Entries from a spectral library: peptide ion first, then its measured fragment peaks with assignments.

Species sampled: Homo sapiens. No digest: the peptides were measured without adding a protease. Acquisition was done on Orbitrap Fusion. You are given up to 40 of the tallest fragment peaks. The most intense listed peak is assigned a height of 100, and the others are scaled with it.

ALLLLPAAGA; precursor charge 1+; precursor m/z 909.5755
141.100 7
147.076 2 y2
157.133 4 a2
169.097 19 internal PA
173.485 10
185.128 15 b2
199.180 5 internal LL-CO
218.113 10 y3
225.195 2
227.175 13 internal LL
240.134 23 internal PAA
253.190 11
282.181 4 internal LPA
289.151 3 y4
295.237 2
297.155 6 internal PAAG
298.139 4
298.212 100 b3
311.171 3
340.259 13 internal LLL
353.219 3 internal LPAA
366.274 13
368.191 4
368.253 2
383.301 21 a4
386.203 64 y5
395.265 3 internal LLPA
411.296 41 b4
424.255 5
437.311 3 internal LLLP
466.300 4
479.358 5
496.386 5
499.287 9 y6
508.348 5
537.338 13
579.385 2
594.360 2
622.430 3
650.422 5
Conf.: very high

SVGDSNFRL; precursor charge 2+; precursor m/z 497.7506
114.091 3 y1-H2O
120.081 2 imm. F
129.102 1
159.113 53 a2
173.128 3
173.484 1
187.108 7 b2
223.155 1
271.176 1 y2-NH3
418.244 1 y3-NH3
435.271 2 y3
471.197 1
523.262 6
549.313 2 y4
636.345 35 y5
677.299 5
695.310 21
734.347 1 y6-NH3
751.372 7 y6
790.382 3 y7-H2O
791.371 3 y7-NH3
794.415 3
808.394 100 y7
993.502 2
Conf.: very high